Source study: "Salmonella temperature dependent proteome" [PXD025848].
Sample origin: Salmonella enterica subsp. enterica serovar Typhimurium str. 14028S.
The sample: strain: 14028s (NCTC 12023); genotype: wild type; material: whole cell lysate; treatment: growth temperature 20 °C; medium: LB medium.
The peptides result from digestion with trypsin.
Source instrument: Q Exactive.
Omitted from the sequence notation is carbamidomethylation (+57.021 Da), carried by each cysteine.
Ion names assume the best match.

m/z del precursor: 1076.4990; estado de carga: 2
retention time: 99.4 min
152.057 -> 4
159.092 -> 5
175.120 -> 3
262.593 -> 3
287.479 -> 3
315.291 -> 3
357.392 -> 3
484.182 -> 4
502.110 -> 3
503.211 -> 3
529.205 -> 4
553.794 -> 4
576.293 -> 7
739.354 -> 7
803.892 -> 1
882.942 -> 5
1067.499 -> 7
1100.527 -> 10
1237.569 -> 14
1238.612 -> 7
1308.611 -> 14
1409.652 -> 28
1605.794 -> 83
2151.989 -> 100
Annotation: 2151.989 p; 1605.794 y13; 1409.652 y11; 1237.569 y9; 1308.611 y10; 1100.527 y8; 1067.499 p-H2O++; 739.354 y5; 576.293 y4; 159.092 immonium W; 529.205 b5-H2O; 175.120 y1
Candidate: WSDGTPVTAHDFVYSWQR (prob. 90%)
Modified residues: none
Share of listed intensity explained: 86%
Bonds covered: 8 of 17
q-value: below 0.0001
Observed mass: 2150.983 Da
Stretches of unproven order: W1-T5, P6-V7, D11-V13, S15-Q17